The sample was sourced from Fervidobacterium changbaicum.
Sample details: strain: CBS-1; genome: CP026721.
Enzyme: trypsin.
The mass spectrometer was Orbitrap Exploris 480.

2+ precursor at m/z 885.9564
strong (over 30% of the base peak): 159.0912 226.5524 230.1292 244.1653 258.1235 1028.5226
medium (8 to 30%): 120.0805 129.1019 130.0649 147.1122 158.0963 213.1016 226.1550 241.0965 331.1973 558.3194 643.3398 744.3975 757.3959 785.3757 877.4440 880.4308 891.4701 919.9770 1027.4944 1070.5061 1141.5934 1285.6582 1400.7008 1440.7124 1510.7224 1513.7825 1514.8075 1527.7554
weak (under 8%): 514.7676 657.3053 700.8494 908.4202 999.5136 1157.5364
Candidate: WAIDGSLHFWNLSPK
Confidence: high, 90%
Elemental formula: C85H119N21O21; Precursor error: +5.3 ppm; Explained intensity: 76%; Protein: Peptide ABC transporter substrate-binding protein (CBS1_06675, A0ABX5QSF3); Organism: Fervidobacterium changbaicum; Specificity: one end was not made by the enzyme
Identified fragments: 120.0805: F immonium; 129.1019: y_1-H2O; 147.1122: y_1; 159.0912: W immonium; 226.1550: y_2-H2O; 230.1292: a_2; 244.1653: y_2; 258.1235: b_2; 331.1973: y_3; 514.7676: y_8++; 558.3194: y_5; 643.3398: y_11++; 700.8494: y_12++; 744.3975: y_6; 757.3959: y_13++; 877.4440: prec-NH3++; 880.4308: b_8; 891.4701: y_7; 1027.4944: b_9; 1028.5226: y_8; 1141.5934: y_9; 1285.6582: y_11; 1400.7008: y_12; 1440.7124: b_12; 1510.7224: b_13-NH3; 1513.7825: y_13; 1527.7554: b_13